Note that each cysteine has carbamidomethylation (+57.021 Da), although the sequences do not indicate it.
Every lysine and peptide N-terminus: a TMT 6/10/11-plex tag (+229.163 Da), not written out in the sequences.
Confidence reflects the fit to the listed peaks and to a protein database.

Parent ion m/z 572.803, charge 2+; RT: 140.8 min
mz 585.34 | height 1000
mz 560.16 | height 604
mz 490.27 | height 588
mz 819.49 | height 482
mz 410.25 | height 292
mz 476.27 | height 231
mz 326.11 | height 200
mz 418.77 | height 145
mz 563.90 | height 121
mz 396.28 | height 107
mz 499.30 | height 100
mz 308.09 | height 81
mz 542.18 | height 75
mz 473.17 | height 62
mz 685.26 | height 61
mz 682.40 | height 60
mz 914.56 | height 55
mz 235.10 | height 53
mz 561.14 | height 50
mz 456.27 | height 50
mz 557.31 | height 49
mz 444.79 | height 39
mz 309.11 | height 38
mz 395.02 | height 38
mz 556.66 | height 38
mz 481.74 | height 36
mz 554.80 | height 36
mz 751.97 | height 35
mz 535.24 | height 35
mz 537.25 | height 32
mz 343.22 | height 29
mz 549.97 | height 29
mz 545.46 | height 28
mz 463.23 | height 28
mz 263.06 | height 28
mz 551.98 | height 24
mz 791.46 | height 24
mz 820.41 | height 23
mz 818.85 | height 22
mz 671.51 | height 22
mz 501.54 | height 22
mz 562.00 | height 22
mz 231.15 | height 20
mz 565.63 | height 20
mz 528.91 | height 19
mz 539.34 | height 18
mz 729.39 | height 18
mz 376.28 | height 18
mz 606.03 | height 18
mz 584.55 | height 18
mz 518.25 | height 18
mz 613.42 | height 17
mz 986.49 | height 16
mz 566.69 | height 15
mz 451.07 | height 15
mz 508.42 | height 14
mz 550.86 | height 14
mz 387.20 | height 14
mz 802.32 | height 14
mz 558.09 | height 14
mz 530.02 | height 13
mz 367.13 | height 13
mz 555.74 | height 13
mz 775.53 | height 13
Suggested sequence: LLEPHCF
Posterior probability: 99%
Calculated monoisotopic mass: 1143.5950 Da; Matched intensity: 69%; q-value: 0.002; Precursor neutral mass: 1143.591 Da; Cleavage: one end was not made by the enzyme
Peak labels:
585.34  b3
560.16  y4
490.27  b6^2
819.49  b5
410.25  b5^2
326.11  y2
563.90  p-H2O^2
308.09  y2-H2O
542.18  y4-H2O
682.40  b4
561.14  y4 isotope
456.27  b2
557.31  a3
343.22  b1
463.23  y3
791.46  a5
820.41  b5 isotope

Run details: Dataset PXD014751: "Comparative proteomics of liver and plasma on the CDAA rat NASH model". Origin (species): Rattus norvegicus. Conditions of this sample: strain: Han Wistar (RjHan:WI); time: 12 weeks on diet; diet: CDAA and CSAA animals mixed in one TMT plex. Protease: trypsin. Run on Orbitrap Fusion Lumos, fragmented with CID. MS2 resolution: low (0.5 m/z tolerance).